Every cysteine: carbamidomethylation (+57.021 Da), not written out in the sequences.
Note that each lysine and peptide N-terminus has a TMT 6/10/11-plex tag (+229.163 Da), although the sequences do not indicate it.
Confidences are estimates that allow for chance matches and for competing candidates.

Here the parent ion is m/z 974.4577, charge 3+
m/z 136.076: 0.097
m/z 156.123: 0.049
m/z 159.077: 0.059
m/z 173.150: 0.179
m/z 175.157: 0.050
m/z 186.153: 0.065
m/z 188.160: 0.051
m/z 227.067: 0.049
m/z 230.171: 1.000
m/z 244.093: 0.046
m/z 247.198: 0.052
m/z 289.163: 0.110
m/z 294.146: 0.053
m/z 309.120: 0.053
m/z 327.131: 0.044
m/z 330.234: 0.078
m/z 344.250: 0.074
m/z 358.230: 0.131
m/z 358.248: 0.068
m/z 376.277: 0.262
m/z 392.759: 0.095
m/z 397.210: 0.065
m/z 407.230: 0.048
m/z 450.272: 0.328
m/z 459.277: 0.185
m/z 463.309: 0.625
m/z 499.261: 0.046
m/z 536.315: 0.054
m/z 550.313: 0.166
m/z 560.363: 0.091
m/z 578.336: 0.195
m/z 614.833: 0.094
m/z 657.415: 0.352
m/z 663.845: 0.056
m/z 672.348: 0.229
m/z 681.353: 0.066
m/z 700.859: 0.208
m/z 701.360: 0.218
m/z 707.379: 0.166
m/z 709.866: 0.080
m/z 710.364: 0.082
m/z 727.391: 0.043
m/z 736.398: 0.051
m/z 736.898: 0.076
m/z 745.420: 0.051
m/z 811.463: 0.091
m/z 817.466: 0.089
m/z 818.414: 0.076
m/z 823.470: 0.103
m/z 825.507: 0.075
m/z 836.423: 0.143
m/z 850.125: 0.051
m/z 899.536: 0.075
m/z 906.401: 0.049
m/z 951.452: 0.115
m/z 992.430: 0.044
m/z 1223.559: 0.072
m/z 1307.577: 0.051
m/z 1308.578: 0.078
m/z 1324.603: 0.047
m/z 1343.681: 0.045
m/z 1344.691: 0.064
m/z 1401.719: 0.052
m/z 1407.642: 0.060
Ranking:
- QKS[+79.9663]DAEEDGVTGSQDEEDSK 0.99
PTMs: phosphorylation on S3; Theoretical neutral mass: 2920.3431 Da; Precursor mass error: +2.8 ppm; Explained intensity: 63%; Bond coverage: 11 of 19; Protein's organism: Mus musculus; Precursor neutral mass: 2920.351 Da
Peak assignments: 159.08 TG internal, 230.17 intact tag, 244.09 QD internal, 330.23 a(1), 358.23 b(1), 358.25 b(2)++, 376.28 y(1), 392.76 b(3)-H3PO4++, 450.27 b(4)-H3PO4++, 463.31 y(2), 499.26 b(4)++, 550.31 b(6)-H3PO4++, 578.34 y(3), 614.83 b(7)-H3PO4++, 672.35 b(8)-H3PO4++, 700.86 b(9)-H3PO4++, 701.36 b(9)-H3PO4++ iso1, 707.38 y(4), 818.41 y(5)-H2O, 836.42 y(5), 899.54 b(4)-H3PO4, 951.45 y(6), 1223.56 y(9), 1307.58 y(10)-NH3, 1308.58 y(10)-NH3 iso1, 1324.60 y(10), 1343.68 b(8)-H3PO4, 1344.69 b(8)-H3PO4 iso1

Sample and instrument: The analysed material came from Mus musculus. Recorded for this sample: strain: C57BL/6J; material: pancreatic islets.